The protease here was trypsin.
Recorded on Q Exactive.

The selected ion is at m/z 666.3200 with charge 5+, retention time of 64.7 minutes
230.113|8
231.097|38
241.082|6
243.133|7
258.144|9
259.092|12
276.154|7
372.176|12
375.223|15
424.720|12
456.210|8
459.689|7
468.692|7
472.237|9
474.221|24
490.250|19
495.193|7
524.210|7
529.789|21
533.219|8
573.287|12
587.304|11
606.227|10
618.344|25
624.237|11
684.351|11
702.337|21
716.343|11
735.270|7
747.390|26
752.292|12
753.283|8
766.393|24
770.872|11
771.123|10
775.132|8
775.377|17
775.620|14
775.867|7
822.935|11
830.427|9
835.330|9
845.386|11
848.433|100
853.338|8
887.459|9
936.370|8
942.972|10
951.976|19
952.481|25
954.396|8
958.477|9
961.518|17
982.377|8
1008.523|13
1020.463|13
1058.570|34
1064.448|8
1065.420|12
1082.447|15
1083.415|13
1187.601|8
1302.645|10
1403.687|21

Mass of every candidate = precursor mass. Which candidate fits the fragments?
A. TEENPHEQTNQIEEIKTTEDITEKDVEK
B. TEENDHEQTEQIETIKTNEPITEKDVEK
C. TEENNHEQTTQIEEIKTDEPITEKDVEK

Option: C; peptide: TEENNHEQTTQIEEIKTDEPITEKDVEK.

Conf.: almost certain
Explained peaks: y2 +EK (276.154), y3 +V (375.223), y4 +D (490.250), y5 +K (618.344), y6 +E (747.390), y7 +T (848.433), y7++ (424.720), y8 +I (961.518), y9 +P (1058.570), y9++ (529.789), y10 +E (1187.601), y11 +D (1302.645), y12 +T (1403.687), y13++ +K (766.393), y14++ +I (822.935), y15++ +E (887.459), y16++ +E (951.976), y17++ +I (1008.523), b2 +TE (231.097), b8 (982.377), y2-H2O (258.144), y4-H2O (472.237), y7-H2O (830.427), y16-H2O++ (942.972), b9-H2O (1065.420), b9-H2O++ (533.219), internal-QT (230.113), internal-EE-H2O (241.082), internal-IE (243.133), internal-EE (259.092), internal-IEE (372.176), internal-KTDE (474.221), internal-ENNH (495.193), internal-PITEKD (684.351), y16++ 13C (952.481)